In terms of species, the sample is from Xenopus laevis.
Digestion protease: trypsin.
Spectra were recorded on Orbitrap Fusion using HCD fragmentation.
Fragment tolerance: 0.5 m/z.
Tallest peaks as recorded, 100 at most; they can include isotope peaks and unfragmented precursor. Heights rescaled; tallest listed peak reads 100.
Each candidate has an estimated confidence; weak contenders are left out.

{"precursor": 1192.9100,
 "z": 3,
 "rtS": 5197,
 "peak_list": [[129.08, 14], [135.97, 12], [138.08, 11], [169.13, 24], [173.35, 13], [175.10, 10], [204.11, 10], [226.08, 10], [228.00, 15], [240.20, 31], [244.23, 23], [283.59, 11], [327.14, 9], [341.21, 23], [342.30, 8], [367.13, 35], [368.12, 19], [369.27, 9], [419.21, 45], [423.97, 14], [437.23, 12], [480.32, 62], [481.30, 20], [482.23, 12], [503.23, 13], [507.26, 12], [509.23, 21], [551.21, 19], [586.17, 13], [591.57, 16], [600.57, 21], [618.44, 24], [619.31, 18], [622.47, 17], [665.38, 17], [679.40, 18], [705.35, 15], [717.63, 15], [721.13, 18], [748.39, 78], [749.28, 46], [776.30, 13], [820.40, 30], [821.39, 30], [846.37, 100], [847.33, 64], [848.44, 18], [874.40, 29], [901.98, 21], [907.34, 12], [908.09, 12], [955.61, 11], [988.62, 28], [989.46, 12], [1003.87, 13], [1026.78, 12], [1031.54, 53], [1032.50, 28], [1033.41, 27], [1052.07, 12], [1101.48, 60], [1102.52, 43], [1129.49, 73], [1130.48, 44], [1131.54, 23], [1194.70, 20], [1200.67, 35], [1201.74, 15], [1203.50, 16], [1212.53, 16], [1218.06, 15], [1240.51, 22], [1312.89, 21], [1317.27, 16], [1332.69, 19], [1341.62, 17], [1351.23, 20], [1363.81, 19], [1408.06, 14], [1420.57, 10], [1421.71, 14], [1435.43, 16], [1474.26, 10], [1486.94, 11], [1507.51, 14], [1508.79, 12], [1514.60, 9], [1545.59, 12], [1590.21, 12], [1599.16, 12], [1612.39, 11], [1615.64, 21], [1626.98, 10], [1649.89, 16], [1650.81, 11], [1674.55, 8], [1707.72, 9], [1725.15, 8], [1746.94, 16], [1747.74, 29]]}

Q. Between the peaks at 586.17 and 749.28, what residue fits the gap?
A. The match is tyrosine (Y): gap 163.11, residue mass 163.06.

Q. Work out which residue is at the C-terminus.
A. Arginine, symbol R.

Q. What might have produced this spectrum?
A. ASHALPQDPAIVQSSLGSAPAASYQPSVPYS[Phospho]PFR
Estimated confidence: confident
Alternative assignments: none close

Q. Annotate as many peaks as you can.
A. 175.10: y1, 419.21: y3, 586.17: y4, 749.28: y5, 846.37: y6, 1032.50: y8, 1129.49: y9, 1420.57: y11, 1746.94: y15, 367.13: b4, 480.32: b5, 705.35: b7, 820.40: b8, 988.62: b10, 1101.48: b11, 551.21: b11++, 1200.67: b12, 748.39: y6-H3PO4, 1031.54: y9-H3PO4, 1240.51: y10-NH3, 955.61: b20-H2O++, 135.97: imm. Y, 481.30: b5 13C, 847.33: y6 13C, 989.46: b10 13C, 1102.52: b11 13C, 1130.48: y9 13C, 1201.74: b12 13C

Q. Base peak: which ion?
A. m/z 846.37 is identified as y6, representing the last 6 residues (PYSPFR), charge 1+.

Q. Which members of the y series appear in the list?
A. y1, y3, y4, y5, y6, y8, y9, y11 and y15.

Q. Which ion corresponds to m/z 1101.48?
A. The peak at m/z 1101.48 is the ion b11, which here means the first 11 residues (ASHALPQDPAI), charge 1+.